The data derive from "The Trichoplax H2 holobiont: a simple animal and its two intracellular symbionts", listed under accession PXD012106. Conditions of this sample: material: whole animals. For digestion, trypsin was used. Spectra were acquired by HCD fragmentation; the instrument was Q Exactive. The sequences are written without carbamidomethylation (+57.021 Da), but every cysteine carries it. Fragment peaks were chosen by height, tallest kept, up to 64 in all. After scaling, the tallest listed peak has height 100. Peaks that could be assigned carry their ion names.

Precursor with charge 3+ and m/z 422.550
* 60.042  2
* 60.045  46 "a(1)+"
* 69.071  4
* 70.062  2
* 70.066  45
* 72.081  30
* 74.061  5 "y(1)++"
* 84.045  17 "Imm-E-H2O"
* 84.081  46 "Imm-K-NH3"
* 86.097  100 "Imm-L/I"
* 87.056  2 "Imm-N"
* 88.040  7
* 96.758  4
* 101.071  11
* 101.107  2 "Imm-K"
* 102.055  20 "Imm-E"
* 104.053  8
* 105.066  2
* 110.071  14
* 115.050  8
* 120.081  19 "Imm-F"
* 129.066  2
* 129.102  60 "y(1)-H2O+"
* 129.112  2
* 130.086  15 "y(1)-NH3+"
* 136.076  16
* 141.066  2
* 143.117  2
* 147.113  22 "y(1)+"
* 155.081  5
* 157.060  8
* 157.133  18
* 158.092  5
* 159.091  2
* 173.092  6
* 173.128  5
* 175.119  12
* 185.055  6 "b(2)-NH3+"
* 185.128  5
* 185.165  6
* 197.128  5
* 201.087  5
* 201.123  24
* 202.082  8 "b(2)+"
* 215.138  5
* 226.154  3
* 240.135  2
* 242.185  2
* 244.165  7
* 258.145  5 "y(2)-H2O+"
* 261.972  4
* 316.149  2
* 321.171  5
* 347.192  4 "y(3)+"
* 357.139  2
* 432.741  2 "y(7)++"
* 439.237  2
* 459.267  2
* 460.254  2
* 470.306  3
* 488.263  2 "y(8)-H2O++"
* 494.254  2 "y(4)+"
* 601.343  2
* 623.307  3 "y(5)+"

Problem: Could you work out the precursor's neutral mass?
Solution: The calculation (m/z − 1.00728) × 3 returns 1264.628 Da.

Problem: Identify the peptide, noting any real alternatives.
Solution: SNAEIKEFAEK
Probability correct: 0.99
Other contenders: none found

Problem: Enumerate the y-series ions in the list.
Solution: y1, y3, y4, y5 and y7.